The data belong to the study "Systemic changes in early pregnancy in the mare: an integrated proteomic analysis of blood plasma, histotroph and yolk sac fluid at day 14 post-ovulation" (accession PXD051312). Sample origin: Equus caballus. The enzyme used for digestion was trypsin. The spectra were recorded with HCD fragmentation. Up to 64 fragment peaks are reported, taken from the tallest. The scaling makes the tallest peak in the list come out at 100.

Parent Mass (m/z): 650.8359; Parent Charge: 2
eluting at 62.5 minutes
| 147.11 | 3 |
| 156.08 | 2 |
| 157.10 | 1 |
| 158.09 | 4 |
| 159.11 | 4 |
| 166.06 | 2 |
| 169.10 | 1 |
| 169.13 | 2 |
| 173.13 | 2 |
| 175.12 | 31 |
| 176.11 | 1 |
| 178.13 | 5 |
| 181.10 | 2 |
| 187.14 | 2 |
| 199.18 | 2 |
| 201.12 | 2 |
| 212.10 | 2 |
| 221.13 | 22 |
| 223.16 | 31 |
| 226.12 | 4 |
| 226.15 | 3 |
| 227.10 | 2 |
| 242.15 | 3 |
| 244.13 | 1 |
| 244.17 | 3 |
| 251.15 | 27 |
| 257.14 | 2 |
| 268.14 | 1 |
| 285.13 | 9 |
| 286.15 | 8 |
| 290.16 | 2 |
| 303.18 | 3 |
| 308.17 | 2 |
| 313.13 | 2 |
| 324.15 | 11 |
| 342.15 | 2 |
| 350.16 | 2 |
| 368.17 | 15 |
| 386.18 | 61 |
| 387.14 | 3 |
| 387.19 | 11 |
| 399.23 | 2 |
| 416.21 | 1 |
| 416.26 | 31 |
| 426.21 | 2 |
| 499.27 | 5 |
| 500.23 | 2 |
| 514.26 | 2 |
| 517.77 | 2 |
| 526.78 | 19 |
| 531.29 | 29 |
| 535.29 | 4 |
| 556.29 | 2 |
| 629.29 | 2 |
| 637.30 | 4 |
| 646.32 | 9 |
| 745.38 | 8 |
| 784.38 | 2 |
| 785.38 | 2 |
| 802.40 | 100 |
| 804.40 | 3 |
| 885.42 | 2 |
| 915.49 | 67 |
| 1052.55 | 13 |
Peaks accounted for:
157.10	GV internal
158.09	y1-NH3+
175.12	y1+
221.13	a2+
223.16	HL-CO internal
242.15	IQ internal
251.15	HL internal
257.14	FH-CO internal
285.13	FH internal
286.15	y2-NH3+
303.18	y2+
308.17	HLG internal
368.17	b3-H2O+
386.18	b3+
399.23	y3-NH3+
416.26	y3+
499.27	b4+
514.26	y4-NH3+
517.77	y9-H2O++
526.78	y9++
531.29	y4+
556.29	b5+
629.29	y5-NH3+
646.32	y5+
745.38	y6+
785.38	y7-NH3+
802.40	y7+
885.42	b8+
915.49	y8+
1052.55	y9+
First choice: TFHLGVDDIQR (very strong)
Elemental formula: C57H89N17O18; Precursor mass error: +0.1 ppm; Share of listed intensity explained: 84%; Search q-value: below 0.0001; From protein: Matrix metallopeptidase 26 (MMP26, A0A3Q2I1S9); Taxon: Equus caballus; Order not shown by the fragments: T1-F2